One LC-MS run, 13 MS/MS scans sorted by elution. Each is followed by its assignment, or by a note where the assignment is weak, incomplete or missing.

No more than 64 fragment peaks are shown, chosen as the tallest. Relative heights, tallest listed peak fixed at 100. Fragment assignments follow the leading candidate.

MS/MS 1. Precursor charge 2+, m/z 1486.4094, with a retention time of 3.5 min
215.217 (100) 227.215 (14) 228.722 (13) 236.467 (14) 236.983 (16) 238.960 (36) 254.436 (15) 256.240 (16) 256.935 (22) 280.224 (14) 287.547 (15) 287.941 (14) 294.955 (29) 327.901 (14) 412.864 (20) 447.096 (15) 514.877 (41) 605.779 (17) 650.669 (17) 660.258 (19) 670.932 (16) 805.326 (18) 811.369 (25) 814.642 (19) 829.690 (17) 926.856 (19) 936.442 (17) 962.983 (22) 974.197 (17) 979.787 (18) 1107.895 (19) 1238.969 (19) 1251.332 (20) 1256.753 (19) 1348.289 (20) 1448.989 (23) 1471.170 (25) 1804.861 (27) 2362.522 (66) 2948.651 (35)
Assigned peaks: none made
Proposed sequence: unidentified

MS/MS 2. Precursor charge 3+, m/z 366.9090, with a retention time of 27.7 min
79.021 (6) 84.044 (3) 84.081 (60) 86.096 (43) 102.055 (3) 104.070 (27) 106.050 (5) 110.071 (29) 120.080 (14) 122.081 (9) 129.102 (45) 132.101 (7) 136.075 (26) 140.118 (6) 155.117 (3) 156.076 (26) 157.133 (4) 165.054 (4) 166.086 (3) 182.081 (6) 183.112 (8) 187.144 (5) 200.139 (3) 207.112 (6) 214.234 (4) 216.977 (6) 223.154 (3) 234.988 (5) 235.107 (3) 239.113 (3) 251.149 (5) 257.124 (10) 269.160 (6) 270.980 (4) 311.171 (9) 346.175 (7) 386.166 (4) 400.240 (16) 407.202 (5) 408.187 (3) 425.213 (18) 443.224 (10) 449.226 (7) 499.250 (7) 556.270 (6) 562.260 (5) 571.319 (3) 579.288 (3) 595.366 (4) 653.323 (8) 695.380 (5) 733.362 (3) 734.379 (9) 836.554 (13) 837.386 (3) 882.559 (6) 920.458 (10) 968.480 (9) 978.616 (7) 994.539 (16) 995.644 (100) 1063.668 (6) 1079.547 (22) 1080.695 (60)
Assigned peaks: none made
Proposed sequence: not identified

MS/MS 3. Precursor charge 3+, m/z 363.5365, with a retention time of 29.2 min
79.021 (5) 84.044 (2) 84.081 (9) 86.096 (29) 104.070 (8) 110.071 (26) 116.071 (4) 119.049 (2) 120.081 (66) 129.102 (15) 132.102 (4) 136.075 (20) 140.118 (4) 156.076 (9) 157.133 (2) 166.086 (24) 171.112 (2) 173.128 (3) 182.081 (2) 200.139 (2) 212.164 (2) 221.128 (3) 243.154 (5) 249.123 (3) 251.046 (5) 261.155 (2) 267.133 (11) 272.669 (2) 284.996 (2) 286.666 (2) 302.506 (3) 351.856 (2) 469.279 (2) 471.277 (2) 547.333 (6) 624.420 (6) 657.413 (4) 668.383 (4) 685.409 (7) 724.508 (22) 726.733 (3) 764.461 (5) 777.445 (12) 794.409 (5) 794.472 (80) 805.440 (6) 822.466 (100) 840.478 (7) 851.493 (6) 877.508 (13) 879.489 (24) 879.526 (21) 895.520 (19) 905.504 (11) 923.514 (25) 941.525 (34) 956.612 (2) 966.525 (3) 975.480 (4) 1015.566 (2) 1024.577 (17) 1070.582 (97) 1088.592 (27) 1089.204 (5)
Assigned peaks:
- 166.086: y1+ +F
- 267.133: y2+ +T
- 471.277: b4+
- 286.666: b5++ +T
- 685.409: b6+ +L
- 822.466: b7+ +H
- 923.514: b8+ +T
- 249.123: y2-H2O+
- 668.383: b6-NH3+
- 805.440: b7-NH3+
- 905.504: b8-H2O+
- 657.413: a6+
- 794.472: a7+
- 895.520: a8+
- 1088.592: parent+
- 86.096: immonium L/I
- 110.071: immonium H
- 120.081: immonium F
Proposed sequence: SARRTLHTF
Reliability: probable, 95%
Other possibilities: -
Molecular formula: C47H77N17O13
Matched intensity: 52%
Cleavages seen: 5 of 8
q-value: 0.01
From protein: (Lyso)-N-acylphosphatidylethanolamine lipase (ABHD4, Q8TB40)

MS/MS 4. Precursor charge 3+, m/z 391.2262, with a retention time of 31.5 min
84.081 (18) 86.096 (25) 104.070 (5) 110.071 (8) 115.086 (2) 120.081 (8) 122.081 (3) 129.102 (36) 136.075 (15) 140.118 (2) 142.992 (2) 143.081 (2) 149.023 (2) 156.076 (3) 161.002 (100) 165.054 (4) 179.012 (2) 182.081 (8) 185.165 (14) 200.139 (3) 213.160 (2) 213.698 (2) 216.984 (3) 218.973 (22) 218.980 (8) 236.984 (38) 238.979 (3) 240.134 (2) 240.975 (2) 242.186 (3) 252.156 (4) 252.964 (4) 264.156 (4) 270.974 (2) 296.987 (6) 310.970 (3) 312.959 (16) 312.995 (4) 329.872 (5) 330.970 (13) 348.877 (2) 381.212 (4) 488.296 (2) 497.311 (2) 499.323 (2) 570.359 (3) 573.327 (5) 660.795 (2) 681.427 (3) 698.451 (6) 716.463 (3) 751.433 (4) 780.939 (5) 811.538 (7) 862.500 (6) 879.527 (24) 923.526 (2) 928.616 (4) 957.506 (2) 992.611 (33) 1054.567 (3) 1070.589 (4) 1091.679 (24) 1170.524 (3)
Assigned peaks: none made
Proposed sequence: none found

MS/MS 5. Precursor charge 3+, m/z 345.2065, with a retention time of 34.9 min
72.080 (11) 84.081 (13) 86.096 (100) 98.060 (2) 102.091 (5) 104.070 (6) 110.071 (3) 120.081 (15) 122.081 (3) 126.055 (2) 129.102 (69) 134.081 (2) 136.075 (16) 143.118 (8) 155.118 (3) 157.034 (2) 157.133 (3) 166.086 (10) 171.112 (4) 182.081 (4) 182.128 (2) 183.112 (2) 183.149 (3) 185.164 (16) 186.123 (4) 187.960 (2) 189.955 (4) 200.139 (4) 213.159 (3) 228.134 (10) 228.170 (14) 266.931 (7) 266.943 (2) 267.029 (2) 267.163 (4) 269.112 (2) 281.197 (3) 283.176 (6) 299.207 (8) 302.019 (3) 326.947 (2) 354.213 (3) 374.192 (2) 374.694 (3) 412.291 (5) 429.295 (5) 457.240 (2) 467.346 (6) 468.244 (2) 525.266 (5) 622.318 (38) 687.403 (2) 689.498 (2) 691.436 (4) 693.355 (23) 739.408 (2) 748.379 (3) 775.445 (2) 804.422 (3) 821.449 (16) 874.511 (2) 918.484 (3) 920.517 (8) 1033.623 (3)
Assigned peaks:
- 166.086: y1+ +F
- 468.244: y4+ +KSS
- 525.266: y5+ +G
- 622.318: y6+ +P
- 693.355: y7+ +A
- 821.449: y8+ +K
- 920.517: y9+ +V
- 213.159: b2+ +LV
- 412.291: b4+ +KA
- 804.422: y8-NH3+
- 185.164: a2+
- 186.123: internal GK
- 200.139: internal KA
- 228.170: internal VK
- 283.176: internal PGK
- 299.207: internal VKA
- 354.213: internal KAPG
- 457.240: internal PGKSS
- 72.080: immonium V
- 84.081: immonium K-NH3
- 86.096: immonium L/I
- 120.081: immonium F
Proposed sequence: LVKAPGKSSF
Reliability: secure, 99%
Other possibilities: -
Molecular formula: C48H80N12O13
Matched intensity: 58%
Cleavages seen: 7 of 9
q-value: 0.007
From protein: Misshapen-like kinase 1 (MINK1, Q8N4C8)

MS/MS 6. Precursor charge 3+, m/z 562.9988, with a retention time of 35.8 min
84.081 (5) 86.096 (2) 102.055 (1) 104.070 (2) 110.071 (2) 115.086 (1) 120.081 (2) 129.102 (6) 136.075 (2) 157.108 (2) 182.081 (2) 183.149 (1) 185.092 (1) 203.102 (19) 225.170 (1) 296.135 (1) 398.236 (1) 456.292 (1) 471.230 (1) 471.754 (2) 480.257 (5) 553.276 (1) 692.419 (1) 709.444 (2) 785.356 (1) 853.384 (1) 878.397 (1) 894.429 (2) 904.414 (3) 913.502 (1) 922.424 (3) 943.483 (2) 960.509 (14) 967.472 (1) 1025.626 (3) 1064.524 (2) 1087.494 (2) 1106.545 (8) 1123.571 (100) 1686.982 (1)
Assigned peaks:
- 129.102: y1-H2O+
- 456.292: y4-H2O+
- 115.086: a2+
- 1686.982: parent+
- 84.081: immonium K-NH3
- 86.096: immonium L/I
- 102.055: immonium E
- 110.071: immonium H
- 120.081: immonium F
Proposed sequence: AAELLRHKFFQKAK
Reliability: outside chance, 30%
Other possibilities: none of these, favoured, 70%

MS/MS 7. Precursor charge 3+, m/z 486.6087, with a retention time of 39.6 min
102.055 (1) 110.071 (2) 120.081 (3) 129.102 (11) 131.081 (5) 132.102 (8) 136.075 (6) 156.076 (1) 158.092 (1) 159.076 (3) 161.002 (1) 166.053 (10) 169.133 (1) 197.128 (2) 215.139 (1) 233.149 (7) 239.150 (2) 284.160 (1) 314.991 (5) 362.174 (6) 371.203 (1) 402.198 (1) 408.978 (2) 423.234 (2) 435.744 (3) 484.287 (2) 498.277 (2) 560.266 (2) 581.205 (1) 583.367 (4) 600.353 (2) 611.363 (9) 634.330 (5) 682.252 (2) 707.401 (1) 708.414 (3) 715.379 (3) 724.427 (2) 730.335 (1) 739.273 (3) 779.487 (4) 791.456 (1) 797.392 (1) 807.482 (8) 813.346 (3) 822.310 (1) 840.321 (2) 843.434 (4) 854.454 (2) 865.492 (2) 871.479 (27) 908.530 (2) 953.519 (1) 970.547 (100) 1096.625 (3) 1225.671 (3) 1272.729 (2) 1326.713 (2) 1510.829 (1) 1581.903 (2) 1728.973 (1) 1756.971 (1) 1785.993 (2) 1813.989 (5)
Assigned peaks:
- 132.102: y1+ +L
- 233.149: y2+ +T
- 1272.729: y11+
- 484.287: b5+
- 1096.625: b10+
- 1225.671: b11+ +E
- 1326.713: b12+ +T
- 215.139: y2-H2O+
- 158.092: a2+
- 102.055: immonium E
- 110.071: immonium H
- 120.081: immonium F
Proposed sequence: NAKAVVKTFHETL
Reliability: probable, 90%
Other possibilities: -
Molecular formula: C66H108N18O19
Matched intensity: 11%
Cleavages seen: 5 of 12
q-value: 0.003
From protein: CD81 antigen (CD81, P60033)

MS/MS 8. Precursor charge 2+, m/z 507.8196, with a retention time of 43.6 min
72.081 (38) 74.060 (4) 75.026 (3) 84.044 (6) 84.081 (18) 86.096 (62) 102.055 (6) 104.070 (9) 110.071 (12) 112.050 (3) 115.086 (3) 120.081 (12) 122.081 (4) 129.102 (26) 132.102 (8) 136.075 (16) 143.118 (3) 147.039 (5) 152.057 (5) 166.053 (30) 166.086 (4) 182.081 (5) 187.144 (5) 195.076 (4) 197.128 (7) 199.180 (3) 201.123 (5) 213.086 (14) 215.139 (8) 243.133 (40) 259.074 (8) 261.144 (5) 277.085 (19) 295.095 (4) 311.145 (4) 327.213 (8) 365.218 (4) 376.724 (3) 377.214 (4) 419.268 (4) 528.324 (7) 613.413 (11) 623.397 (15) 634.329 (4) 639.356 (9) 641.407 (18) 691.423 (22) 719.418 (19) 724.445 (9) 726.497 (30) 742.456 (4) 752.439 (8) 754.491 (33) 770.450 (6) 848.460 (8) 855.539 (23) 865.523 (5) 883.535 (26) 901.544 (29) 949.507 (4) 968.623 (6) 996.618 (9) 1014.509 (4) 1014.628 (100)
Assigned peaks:
- 132.102: y1+ +L
- 261.144: y2+ +E
- 528.324: b5+
- 641.407: b6+ +I
- 754.491: b7+ +L
- 883.535: b8+ +E
- 243.133: y2-H2O+
- 623.397: b6-H2O+
- 865.523: b8-H2O+
- 613.413: a6+
- 726.497: a7+
- 855.539: a8+
- 1014.628: parent+
- 72.081: immonium V
- 84.044: immonium E-H2O
- 84.081: immonium K-NH3
- 86.096: immonium L/I
- 102.055: immonium E
Proposed sequence: VSRGKILEL
Reliability: probable, 85%
Other possibilities: none of these, outside chance, 15%
Molecular formula: C45H83N13O13
Matched intensity: 54%
Cleavages seen: 4 of 8
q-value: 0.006
From protein: Splicing factor 3B subunit 3 (SF3B3, Q15393)

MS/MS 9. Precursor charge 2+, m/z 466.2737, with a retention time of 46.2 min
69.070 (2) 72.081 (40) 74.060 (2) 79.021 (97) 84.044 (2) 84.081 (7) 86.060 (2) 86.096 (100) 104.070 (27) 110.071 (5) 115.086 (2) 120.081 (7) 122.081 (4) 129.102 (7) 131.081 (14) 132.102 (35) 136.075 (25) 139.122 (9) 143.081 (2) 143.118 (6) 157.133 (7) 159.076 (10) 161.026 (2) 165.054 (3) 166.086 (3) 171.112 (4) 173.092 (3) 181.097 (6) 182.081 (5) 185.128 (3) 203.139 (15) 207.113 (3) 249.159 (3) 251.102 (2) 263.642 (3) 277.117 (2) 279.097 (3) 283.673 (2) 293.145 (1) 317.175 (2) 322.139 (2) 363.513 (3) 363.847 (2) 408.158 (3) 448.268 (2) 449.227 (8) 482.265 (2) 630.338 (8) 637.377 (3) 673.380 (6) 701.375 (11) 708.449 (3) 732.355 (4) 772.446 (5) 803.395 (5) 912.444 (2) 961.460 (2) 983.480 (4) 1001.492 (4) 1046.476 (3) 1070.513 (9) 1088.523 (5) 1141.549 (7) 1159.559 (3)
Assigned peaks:
- 132.102: y1+ +L
- 143.081: b2+ +AA
- 630.338: b6+
- 701.375: b7+ +A
- 772.446: y7-NH3+
- 637.377: b7-CH4SO+
- 115.086: a2+
- 673.380: a7+
- 72.081: immonium V
- 86.096: immonium L/I
Proposed sequence: AAIRAM(+15.99)AVL
Reliability: outside chance, 25%
Other possibilities: none of these, favoured, 75%

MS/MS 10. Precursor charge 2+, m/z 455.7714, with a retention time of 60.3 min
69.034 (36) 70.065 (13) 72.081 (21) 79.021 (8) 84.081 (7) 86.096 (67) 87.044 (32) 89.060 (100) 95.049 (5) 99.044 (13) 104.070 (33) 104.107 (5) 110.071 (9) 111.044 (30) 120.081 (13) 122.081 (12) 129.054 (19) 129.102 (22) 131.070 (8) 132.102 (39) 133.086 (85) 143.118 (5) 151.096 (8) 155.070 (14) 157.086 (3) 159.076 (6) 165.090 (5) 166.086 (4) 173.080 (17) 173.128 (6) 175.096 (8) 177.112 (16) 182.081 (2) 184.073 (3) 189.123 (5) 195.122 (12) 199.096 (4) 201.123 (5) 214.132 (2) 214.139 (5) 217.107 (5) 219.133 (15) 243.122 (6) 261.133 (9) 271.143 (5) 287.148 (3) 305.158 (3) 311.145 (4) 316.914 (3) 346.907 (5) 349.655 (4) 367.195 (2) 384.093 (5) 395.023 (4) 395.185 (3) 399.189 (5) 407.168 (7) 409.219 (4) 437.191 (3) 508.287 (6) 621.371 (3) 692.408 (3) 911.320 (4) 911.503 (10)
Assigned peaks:
- 132.102: y1+ +L
- 219.133: y2+ +S
- 159.076: b2+ +SA
- 409.219: b4+ +IH
- 508.287: b5+ +V
- 621.371: b6+ +L
- 692.408: b7+ +A
- 201.123: y2-H2O+
- 72.081: immonium V
- 86.096: immonium L/I
- 110.071: immonium H
Proposed sequence: SAIHVLASL
Reliability: probable, 90%
Other possibilities: -
Molecular formula: C41H71N11O12
Matched intensity: 22%
Cleavages seen: 6 of 8
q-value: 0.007
From protein: SID1 transmembrane family member 1 (SIDT1, Q9NXL6)

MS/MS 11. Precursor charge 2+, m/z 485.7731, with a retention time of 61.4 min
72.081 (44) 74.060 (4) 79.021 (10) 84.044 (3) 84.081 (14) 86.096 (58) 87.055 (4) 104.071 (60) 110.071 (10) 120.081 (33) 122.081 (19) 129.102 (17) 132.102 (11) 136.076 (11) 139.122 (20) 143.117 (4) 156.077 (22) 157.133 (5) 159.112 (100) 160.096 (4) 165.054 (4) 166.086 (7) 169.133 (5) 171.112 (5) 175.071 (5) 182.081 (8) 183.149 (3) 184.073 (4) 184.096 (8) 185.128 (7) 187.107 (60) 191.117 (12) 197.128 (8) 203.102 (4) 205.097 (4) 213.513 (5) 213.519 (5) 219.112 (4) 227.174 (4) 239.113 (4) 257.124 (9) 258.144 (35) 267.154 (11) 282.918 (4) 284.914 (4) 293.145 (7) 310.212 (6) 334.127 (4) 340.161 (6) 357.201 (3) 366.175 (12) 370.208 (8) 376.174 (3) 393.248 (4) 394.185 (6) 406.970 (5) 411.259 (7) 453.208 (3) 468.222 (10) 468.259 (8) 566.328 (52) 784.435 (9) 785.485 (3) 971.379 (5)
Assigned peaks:
- 156.077: y1+ +H
- 257.124: y2+ +T
- 370.208: y3+ +L
- 566.328: y5+ +PV
- 357.201: y6++ +F
- 784.435: y7+ +A
- 187.107: b2+ +SV
- 258.144: b3+ +A
- 239.113: y2-H2O+
- 159.112: a2+
- 143.117: internal VA-CO
- 169.133: internal PV-CO
- 171.112: internal VA
- 191.117: internal AF-CO
- 197.128: internal PV
- 219.112: internal AF
- 310.212: internal PVL
- 411.259: internal PVLT
- 72.081: immonium V
- 74.060: immonium T
- 86.096: immonium L/I
- 110.071: immonium H
- 120.081: immonium F
Proposed sequence: SVAFPVLTH
Reliability: probable, 90%
Other possibilities: -
Molecular formula: C46H71N11O12
Matched intensity: 60%
Cleavages seen: 6 of 8
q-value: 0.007
From protein: GTPase-activating protein and VPS9 domain-containing protein 1 (GAPVD1, Q14C86)

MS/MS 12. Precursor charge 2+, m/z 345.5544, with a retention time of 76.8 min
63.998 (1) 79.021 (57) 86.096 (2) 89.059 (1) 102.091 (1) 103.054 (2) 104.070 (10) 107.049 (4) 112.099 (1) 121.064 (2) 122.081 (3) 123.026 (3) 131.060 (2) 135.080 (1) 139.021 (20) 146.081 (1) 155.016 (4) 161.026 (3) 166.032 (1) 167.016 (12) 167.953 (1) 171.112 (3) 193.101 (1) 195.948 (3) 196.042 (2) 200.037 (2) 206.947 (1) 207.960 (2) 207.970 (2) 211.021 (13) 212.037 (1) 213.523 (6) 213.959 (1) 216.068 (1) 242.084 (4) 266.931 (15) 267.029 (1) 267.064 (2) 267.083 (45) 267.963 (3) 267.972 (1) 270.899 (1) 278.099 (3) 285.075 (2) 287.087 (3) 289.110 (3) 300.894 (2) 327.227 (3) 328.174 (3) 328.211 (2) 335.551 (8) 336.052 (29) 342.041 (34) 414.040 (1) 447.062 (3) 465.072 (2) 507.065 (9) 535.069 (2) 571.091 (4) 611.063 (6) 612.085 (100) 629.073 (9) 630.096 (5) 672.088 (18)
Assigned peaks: none made
Proposed sequence: no confident match

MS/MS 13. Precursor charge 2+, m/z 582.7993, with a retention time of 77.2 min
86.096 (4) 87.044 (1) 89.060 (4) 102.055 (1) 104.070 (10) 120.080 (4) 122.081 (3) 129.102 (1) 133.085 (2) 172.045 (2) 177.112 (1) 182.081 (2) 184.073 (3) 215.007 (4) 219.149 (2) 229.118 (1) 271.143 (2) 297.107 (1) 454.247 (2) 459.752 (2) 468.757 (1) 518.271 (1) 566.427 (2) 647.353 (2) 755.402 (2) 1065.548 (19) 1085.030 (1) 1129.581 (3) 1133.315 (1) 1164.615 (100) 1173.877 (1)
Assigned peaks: none made
Proposed sequence: unidentified

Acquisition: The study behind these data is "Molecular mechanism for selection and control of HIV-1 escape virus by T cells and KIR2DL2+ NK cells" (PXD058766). Species listed for the study: Homo sapiens and Human immunodeficiency virus 1. The study examines how HLA-C*12:02-restricted CD8+ T cells select an HIV-1 Pol escape mutant (PolV472A) and how KIR2DL2+ NK cells recognise cells infected with it. HLA class I immunopeptidomes were profiled from CD4.221-C*12:02 cells infected with wild-type NL4-3 or the PolV472A mutant virus, each sample split into odd and even HPLC fraction pools. The sample: strain: CD4.221-C*12:02; material: B lymphoblastoid cells; treatment: HIV-1 NL4-3 infection; genotype: virus wild type; time: 3 days post infection; extract: HLA class I peptides (W6/32 immunoprecipitation); fraction: odd fraction pool. The experiment did not involve protease digestion of the sample. Data were collected on Q Exactive HF.